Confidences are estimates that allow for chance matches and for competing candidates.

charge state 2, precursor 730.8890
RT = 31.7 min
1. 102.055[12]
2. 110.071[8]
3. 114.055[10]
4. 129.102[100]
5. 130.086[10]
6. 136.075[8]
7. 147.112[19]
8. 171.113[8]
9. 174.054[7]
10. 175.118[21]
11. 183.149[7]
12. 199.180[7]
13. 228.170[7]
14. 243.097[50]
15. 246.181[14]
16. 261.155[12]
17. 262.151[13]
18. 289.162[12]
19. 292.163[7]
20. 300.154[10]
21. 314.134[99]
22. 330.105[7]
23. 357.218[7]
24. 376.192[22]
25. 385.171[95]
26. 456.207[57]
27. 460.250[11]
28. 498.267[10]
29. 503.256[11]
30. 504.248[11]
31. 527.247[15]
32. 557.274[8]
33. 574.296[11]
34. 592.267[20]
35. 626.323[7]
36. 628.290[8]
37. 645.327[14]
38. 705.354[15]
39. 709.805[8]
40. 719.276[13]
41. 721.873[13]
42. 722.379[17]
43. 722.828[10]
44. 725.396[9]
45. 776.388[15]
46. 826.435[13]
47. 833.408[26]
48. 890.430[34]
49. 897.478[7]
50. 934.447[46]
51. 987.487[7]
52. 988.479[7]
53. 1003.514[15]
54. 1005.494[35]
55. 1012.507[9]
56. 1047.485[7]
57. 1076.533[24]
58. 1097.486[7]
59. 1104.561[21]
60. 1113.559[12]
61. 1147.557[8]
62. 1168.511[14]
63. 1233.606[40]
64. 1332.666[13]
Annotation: 175.12 -> y1, 289.16 -> y2, 376.19 -> y3, 592.27 -> y5, 705.35 -> y6, 776.39 -> y7, 890.43 -> y8, 1003.51 -> y9, 1104.56 -> y10, 1233.61 -> y11, 1332.67 -> y12, 228.17 -> b2, 722.38 -> parent-NH3^2+, 102.06 -> imm(E)
Peptide candidates:
1. KVETLNAITDSNR (very strong, 99%)
Elemental formula: C60H105N19O23
Calculated monoisotopic mass: 1459.7631 Da
Precursor error: +0.3 ppm
Explained intensity: 22%
Backbone bonds with an ion: 11 of 12
Precursor neutral mass: 1459.763 Da

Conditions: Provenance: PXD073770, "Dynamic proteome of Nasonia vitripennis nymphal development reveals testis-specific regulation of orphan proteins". The sample was prepared from Nasonia vitripennis. The sample was digested using trypsin. The data come from Q Exactive HF.